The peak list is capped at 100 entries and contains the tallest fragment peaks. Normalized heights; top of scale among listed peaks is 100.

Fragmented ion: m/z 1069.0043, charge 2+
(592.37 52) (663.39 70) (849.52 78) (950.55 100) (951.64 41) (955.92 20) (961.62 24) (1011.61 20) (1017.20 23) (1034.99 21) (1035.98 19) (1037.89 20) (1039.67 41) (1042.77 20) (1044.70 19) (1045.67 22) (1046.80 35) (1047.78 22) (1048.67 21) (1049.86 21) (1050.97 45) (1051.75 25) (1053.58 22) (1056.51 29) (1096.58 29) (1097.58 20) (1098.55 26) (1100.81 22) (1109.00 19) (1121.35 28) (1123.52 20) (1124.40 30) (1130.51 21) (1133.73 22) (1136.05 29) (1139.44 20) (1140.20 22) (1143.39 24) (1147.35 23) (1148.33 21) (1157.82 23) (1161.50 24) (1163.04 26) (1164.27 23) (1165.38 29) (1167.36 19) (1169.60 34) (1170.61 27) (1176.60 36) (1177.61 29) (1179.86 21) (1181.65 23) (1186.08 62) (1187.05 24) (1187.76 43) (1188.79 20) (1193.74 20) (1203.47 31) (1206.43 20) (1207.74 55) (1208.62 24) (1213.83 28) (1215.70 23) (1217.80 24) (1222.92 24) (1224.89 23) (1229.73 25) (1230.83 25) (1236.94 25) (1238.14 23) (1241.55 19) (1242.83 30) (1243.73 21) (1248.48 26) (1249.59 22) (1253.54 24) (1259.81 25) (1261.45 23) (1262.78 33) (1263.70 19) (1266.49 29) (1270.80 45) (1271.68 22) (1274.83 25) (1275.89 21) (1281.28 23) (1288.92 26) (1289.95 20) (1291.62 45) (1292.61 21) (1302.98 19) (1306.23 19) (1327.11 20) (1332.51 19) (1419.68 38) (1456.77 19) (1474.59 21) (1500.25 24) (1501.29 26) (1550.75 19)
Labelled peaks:
ion	m/z
y5	592.37
y6	663.39
y7	849.52
y8	950.55
y8 iso1	951.64
b9	961.62
b10-H2O	1056.51
b11-H2O	1169.60
b11-H2O iso1	1170.61
y10	1176.60
y10 iso1	1177.61
b11	1187.76
b11 iso1	1188.79
b12-H2O	1270.80
y11	1291.62
y11 iso1	1292.61
y12	1419.68
b13-H2O	1456.77
y13	1550.75
Assignment: LLSSADMQDLLTWAGEC[Carbamidomethyl]AR [very high]
PTMs: carbamidomethylation on C17
Error: -1.8 ppm
Matched intensity: 28%
Backbone bonds with an ion: 8 of 18
Protein's organism: Chlamydomonas reinhardtii
Observed mass: 2135.994 Da
Order not fixed by the main ion series: L1-D6, G15-R19

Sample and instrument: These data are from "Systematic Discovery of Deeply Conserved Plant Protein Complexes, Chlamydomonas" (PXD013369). The sample under study is from Chlamydomonas reinhardtii. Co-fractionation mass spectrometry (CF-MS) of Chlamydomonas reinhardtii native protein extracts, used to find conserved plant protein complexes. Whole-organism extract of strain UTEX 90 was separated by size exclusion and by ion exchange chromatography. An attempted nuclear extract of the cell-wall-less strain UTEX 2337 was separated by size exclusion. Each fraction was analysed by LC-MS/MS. Sample conditions: run type: fraction series; material: whole cells; fraction: 50. The proteins had been digested by trypsin. Which fragmentation method? CID. Fragments were measured at unit resolution, so match them within 0.5 m/z.